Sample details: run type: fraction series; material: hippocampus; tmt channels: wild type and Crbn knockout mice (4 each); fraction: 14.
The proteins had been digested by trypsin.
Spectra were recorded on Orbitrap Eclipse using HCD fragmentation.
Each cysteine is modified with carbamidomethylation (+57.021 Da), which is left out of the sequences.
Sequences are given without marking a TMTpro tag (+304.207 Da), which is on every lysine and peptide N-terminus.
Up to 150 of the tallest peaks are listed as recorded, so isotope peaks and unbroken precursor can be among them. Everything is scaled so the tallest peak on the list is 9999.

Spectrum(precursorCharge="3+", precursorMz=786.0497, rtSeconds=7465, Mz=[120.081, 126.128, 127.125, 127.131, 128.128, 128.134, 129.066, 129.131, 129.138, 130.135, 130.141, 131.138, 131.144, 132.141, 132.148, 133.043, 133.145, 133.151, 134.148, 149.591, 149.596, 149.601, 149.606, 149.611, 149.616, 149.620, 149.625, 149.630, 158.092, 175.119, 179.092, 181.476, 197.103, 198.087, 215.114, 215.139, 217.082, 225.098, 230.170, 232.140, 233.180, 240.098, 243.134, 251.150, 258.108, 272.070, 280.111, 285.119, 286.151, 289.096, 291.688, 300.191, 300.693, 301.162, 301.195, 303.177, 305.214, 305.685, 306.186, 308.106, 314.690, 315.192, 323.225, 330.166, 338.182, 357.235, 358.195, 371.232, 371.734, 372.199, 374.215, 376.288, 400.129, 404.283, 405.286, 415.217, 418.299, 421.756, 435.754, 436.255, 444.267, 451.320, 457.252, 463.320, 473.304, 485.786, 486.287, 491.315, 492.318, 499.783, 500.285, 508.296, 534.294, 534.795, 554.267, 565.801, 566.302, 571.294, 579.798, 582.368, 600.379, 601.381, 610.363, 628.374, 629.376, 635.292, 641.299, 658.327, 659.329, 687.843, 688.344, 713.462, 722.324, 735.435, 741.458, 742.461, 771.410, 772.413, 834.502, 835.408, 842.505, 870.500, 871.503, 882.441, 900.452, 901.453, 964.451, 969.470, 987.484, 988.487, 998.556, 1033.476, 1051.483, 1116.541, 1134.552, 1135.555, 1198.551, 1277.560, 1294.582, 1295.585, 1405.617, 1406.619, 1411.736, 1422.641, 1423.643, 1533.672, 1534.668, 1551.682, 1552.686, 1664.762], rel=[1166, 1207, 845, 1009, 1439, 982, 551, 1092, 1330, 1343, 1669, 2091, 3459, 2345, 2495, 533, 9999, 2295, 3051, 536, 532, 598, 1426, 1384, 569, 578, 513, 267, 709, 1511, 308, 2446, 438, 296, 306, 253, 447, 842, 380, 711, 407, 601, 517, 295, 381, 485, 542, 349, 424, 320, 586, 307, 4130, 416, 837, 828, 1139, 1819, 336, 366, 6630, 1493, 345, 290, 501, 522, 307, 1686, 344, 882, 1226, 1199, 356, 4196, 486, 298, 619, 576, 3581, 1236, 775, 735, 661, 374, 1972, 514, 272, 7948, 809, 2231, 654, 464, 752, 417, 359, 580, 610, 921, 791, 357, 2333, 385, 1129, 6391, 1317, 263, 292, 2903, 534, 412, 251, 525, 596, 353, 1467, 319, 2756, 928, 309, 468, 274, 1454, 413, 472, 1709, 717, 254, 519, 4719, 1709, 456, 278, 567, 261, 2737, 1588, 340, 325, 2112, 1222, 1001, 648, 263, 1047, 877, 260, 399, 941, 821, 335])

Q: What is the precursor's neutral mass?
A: It is 2355.127 Da, since (m/z − 1.00728) × 3 gives that value.

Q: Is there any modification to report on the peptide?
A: Yes, the peptide carries oxidation on M14.

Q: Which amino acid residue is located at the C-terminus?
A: R, that is, arginine.

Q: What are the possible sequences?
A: VSHLEQCFSELSNM[Oxidation]AAGR (99%)

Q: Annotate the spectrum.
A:
reporter: 133.145
b2: 491.315
b3^2: 314.690
b3: 628.374
y10-CH4SO: 987.484
b1: 404.283
b5^2: 435.754
reporter: 131.144
reporter: 134.148
y7-CH4SO: 658.327
y8-CH4SO: 771.410
y11-CH4SO: 1134.552
reporter: 132.148
reporter: 132.141
a3: 600.379
reporter: 133.151
b6^2: 499.783
y12-CH4SO: 1294.582
reporter: 131.138
b2-H2O: 473.304
b3-H2O^2: 305.685
y9-CH4SO: 900.452
y10-CH4SO isotope: 988.487
b4^2: 371.232
reporter: 130.141
y11-CH4SO isotope: 1135.555
y1: 175.119
b3^2 isotope: 315.192
b4: 741.458
b5: 870.500
reporter: 128.128
reporter: 130.135
reporter: 129.138
b3 isotope: 629.376
b5^2 isotope: 436.255
y4: 374.215
y12-CH4SO isotope: 1295.585
reporter: 126.128
a1: 376.288
Imm-F: 120.081
whole tag: 305.214
b3-H2O: 610.363
reporter: 129.131
y13-CH4SO: 1422.641
reporter: 127.131
reporter: 128.134
y14-CH4SO: 1551.682
y8-CH4SO isotope: 772.413
y6-CH4SO: 571.294
y13-CH4SO isotope: 1423.643
reporter: 127.125
internal SH: 225.098
y3: 303.177
y14-CH4SO isotope: 1552.686
b2 isotope: 492.318
b7^2: 579.798
y9-CH4SO isotope: 901.453
y2: 232.140
y1-NH3: 158.092
y5-CH4SO: 457.252
b6^2 isotope: 500.285
internal EQ-H2O: 240.098
y7: 722.324
y10: 1051.483
internal AG: 129.066
internal CF-CO: 280.111
y7-CH4SO isotope: 659.329
Imm-C(cam): 133.043
a4: 713.462
internal LE: 243.134
internal SHL: 338.182
b1 isotope: 405.286
y8: 835.408
b6: 998.556
internal SE: 217.082
internal SH-CO: 197.103
y3-NH3: 286.151
b5 isotope: 871.503
b9-H2O^2: 687.843
a3 isotope: 601.381
internal EQ: 258.108
a2: 463.320
internal CF: 308.106
b4^2 isotope: 371.734
y11: 1198.551
b3-H2O^2 isotope: 306.186
y15-CH4SO: 1664.762
internal QC: 289.096
b4 isotope: 742.461
y2-NH3: 215.114
internal HL: 251.150
internal SEL: 330.166
y10-H2O: 1033.476
a5: 842.505
y6: 635.292
y9: 964.451
internal LE-CO: 215.139
b9-H2O^2 isotope: 688.344